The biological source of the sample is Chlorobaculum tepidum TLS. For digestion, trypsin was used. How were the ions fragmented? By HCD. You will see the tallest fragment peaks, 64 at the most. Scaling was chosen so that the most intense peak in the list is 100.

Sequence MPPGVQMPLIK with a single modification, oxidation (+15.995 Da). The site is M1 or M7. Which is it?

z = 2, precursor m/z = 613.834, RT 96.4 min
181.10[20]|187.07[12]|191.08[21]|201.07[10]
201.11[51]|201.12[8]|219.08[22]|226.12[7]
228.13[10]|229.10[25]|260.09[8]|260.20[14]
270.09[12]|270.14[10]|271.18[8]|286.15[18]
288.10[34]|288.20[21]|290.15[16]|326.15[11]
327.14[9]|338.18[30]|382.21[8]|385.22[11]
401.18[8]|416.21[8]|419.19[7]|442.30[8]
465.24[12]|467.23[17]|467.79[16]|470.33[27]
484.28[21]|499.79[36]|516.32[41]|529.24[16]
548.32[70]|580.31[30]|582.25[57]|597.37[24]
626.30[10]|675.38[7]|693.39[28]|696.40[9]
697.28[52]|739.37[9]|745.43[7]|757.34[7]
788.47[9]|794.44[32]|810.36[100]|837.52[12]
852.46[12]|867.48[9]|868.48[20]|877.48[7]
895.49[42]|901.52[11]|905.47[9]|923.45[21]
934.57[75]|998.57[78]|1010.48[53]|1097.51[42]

It is on M7, making the peptide MPPGVQM[Oxidation]PLIK. A modification at M7 accounts for y9++ at 499.79, y10++ at 548.32 and y9 at 998.57, whereas one at M1 does not.

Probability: 99%
Assignments: y2 260.20; y4 470.33; y6 745.43; y8 901.52; y9 998.57; y9++ 499.79; y10++ 548.32; b2 229.10; b3 326.15; b7 757.34; y8-CH4SO 837.52; y9-CH4SO 934.57; y9-CH4SO++ 467.79; y10-CH4SO++ 516.32; a2 201.11; PGVQ internal 382.21; PGVQM[Oxidation] internal 529.24; PPGVQM[Oxidation] internal 626.30
Likely co-fragmented peptide: MSSILDYEDR (2+), giving b2 219.08; y2 290.15; y3 419.19; y4 582.25; y5 697.28; y6 810.36; y7 923.45; y8 1010.48; y9 1097.51